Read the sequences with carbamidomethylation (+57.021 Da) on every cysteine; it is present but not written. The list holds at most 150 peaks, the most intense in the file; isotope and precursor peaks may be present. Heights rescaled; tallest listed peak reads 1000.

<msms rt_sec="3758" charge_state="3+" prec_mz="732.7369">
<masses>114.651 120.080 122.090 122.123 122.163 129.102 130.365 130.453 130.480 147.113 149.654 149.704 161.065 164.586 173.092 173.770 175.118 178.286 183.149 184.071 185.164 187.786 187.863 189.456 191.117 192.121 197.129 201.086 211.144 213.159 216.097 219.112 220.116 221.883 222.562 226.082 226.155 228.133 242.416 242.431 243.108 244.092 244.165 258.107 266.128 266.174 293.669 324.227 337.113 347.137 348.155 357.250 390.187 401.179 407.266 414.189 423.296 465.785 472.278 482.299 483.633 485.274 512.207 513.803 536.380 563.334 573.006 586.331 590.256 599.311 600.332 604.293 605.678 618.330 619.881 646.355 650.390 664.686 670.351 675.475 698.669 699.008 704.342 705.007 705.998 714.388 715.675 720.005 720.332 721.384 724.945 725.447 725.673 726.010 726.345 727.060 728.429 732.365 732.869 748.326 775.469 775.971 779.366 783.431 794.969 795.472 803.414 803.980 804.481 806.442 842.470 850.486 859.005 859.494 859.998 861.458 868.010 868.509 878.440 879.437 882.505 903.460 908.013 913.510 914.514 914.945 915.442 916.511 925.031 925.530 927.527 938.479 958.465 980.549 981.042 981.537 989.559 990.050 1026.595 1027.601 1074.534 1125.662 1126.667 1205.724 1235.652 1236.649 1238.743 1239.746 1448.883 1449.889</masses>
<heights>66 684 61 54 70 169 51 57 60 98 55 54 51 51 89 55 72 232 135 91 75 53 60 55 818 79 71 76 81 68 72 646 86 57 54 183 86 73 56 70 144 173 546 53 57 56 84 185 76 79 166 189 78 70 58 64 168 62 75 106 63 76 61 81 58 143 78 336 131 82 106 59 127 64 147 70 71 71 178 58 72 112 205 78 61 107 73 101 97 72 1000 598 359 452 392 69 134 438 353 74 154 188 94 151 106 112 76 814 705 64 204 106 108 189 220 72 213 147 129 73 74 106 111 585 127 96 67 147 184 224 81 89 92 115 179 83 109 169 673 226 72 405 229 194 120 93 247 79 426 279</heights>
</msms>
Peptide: FAENQGTPLLVIANKQDLPK
Probability: 99%
Runners-up: n/a
Chemical formula: C99H162N26O30
Precursor mass error: -2.8 ppm
Cleavages seen: 17 of 19
From protein: ADP-ribosylation factor-like protein 4C (ARL4C, P56559)
Species: Homo sapiens
Order not shown by the fragments: F1-A2, P8-L9
Fragment assignments: 147.113 = y1, 244.165 = y2, 357.250 = y3, 472.278 = y4, 600.332 = y5, 728.429 = y6, 842.470 = y7, 913.510 = y8, 1026.595 = y9, 513.803 = y9^2, 1125.662 = y10, 563.334 = y10^2, 1238.743 = y11, 619.881 = y11^2, 1448.883 = y13, 724.945 = y13^2, 775.469 = y14^2, 803.980 = y15^2, 868.010 = y16^2, 925.031 = y17^2, 989.559 = y18^2, 219.112 = b2, 348.155 = b3, 590.256 = b5, 748.326 = b7, 958.465 = b9, 129.102 = y1-H2O, 226.155 = y2-H2O, 794.969 = y15-H2O^2, 795.472 = y15-NH3^2, 859.005 = y16-H2O^2, 859.494 = y16-NH3^2, 916.511 = y17-NH3^2, 980.549 = y18-H2O^2, 981.042 = y18-NH3^2, 191.117 = a2, 720.332 = a7, 727.060 = parent-NH3^3, 173.092 = internal-AE-CO, 183.149 = internal-PL-CO, 185.164 = internal-LV-CO, 201.086 = internal-AE, 211.144 = internal-PL, 213.159 = internal-LV, 216.097 = internal-EN-CO, 226.082 = internal-EN-H2O, 243.108 = internal-NQ, 244.092 = internal-EN, 324.227 = internal-PLL, 401.179 = internal-NQGT, 423.296 = internal-PLLV, 485.274 = internal-KQDL, 536.380 = internal-PLLVI, 120.080 = F immonium, 192.121 = a2 M+1, 220.116 = b2 M+1, 725.447 = y13^2 M+1, 775.971 = y14^2 M+1, 804.481 = y15^2 M+1, 859.998 = y16-NH3^2 M+1, 868.509 = y16^2 M+1, 914.514 = y8 M+1, 925.530 = y17^2 M+1, 981.537 = y18-NH3^2 M+1, 1027.601 = y9 M+1, 1126.667 = y10 M+1, 1239.746 = y11 M+1, 1449.889 = y13 M+1

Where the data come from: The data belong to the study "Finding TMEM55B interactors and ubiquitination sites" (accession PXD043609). Source organism: Homo sapiens. Sample conditions: strain: U2OS; material: cells; genotype: overexpression of TMEM55B-GFP; extract: GFP immunoprecipitation, gel bands. The digesting enzyme was trypsin. Which instrument and fragmentation? Orbitrap Fusion Lumos and HCD.